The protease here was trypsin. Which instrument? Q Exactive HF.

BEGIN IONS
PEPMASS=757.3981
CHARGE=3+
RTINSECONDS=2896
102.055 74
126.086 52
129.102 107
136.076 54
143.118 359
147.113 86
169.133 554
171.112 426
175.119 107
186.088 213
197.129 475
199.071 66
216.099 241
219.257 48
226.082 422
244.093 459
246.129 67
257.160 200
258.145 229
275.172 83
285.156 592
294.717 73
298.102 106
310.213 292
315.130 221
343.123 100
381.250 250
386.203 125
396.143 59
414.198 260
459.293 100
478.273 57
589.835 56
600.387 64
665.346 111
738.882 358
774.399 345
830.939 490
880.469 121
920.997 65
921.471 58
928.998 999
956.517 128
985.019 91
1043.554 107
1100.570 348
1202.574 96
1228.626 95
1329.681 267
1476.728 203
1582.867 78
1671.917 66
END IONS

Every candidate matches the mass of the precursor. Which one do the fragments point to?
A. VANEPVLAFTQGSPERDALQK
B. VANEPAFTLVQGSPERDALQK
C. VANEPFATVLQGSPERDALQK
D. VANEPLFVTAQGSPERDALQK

The answer is VANEPVLAFTQGSPERDALQK, option A. b and y ions with a match: 18 for A, 12 for B, 12 for C and 12 for D.

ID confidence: 99%
Peak assignments: y(1) 147.11; y(2) 275.17; y(4) 459.29; y(8) 956.52; y(9) 1043.55; y(10) 1100.57; y(11) 1228.63; y(12) 1329.68; y(12)²⁺ 665.35; y(13) 1476.73; y(13)²⁺ 738.88; y(14)²⁺ 774.40; y(15)²⁺ 830.94; y(16)²⁺ 880.47; y(17)²⁺ 929.00; b(2) 171.11; b(3) 285.16; b(4) 414.20; y(1)-H2O 129.10; y(2)-NH3 258.15; y(18)-NH3²⁺ 985.02; a(2) 143.12; a(3) 257.16; a(4) 386.20; internal PV-CO 169.13; internal AN 186.09; internal PV 197.13; internal NE-CO 216.10; internal NE-H2O 226.08; internal NE 244.09; internal PVL 310.21; internal ANE 315.13; internal PVLA 381.25; imm(E) 102.06